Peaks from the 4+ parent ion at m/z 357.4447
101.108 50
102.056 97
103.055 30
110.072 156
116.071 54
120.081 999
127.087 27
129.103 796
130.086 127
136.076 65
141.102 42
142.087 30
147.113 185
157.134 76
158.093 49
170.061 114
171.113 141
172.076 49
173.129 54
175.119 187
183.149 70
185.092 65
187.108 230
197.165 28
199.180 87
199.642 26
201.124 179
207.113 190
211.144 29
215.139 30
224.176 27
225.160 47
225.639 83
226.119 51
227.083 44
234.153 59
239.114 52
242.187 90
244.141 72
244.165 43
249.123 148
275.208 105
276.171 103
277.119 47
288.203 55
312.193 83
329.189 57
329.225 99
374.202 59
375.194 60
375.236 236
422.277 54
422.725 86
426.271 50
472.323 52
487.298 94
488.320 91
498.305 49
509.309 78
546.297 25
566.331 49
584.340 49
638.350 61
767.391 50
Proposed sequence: KLSPSFEESFKK [99%]
Molecular formula: C66H103N15O20; Calculated mass: 1425.7504 Da; Mass error: -0.5 ppm; Cleavages seen: 8 of 11; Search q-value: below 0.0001; Protein: Clustered mitochondria protein homolog (clu1, Q7RY84); Neutral mass: 1425.750 Da
What each peak is:
a1 101.108
immonium E 102.056
immonium F 120.081
y1-H2O 129.103
y1-NH3 130.086
y1 147.113
b2-H2O 224.176
b2-NH3 225.160
b2 242.187
y2 275.208
b3-NH3 312.193
y6-H2O++ 375.194
y3 422.277
b4 426.271
y4 509.309
y5 638.350
y6 767.391

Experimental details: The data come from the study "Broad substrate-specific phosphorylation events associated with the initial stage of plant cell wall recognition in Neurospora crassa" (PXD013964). Derived from Neurospora crassa. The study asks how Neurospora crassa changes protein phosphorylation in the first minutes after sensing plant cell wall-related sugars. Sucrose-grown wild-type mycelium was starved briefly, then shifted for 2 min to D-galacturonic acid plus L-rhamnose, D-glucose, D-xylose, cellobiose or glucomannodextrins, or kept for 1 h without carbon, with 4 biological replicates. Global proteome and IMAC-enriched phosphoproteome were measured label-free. The sample: strain: FGSC 2489; genotype: wild type; medium: Vogel's salts, pre-grown on 2% sucrose; treatment: D-galacturonic acid + L-rhamnose; dose: 1 mM each; time: 2 minute. The proteins underwent trypsin digestion. The instrument was Q Exactive.